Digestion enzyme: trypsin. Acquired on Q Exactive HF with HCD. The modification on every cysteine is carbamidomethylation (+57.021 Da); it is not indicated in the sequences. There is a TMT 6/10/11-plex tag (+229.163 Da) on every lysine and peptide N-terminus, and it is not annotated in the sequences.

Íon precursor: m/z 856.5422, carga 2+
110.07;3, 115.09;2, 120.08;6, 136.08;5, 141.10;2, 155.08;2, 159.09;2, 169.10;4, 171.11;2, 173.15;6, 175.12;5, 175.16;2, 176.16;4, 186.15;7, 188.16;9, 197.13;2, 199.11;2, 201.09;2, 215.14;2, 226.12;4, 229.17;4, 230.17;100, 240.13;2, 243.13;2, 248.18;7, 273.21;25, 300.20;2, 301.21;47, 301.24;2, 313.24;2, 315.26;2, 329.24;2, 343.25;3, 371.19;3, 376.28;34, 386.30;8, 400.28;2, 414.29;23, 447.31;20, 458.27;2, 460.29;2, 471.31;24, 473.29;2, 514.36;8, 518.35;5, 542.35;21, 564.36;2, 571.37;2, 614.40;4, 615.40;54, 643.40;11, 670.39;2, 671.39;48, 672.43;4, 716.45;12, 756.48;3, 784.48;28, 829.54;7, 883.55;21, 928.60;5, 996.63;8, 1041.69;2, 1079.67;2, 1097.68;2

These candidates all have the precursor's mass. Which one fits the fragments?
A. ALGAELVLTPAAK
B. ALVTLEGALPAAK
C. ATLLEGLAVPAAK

ALGAELVLTPAAK, listed as A.

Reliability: 99%
What each peak is: y1 376.28, y2 447.31, y3 518.35, y4 615.40, y5 716.45, y6 829.54, y7 928.60, y8 1041.69, b1 301.21, b2 414.29, b3 471.31, b4 542.35, b5 671.39, b6 784.48, b7 883.55, b8 996.63, b9 1097.68, b9-H2O 1079.67, a1 273.21, a2 386.30, a4 514.36, a5 643.40, a6 756.48, internal-PA-CO 141.10, internal-PA 169.10, internal-LG 171.11, internal-LT-H2O 197.13, internal-TP 199.11, internal-AE 201.09, internal-LT 215.14, internal-PAA 240.13, internal-EL 243.13, internal-LGAE 371.19, intact tag 230.17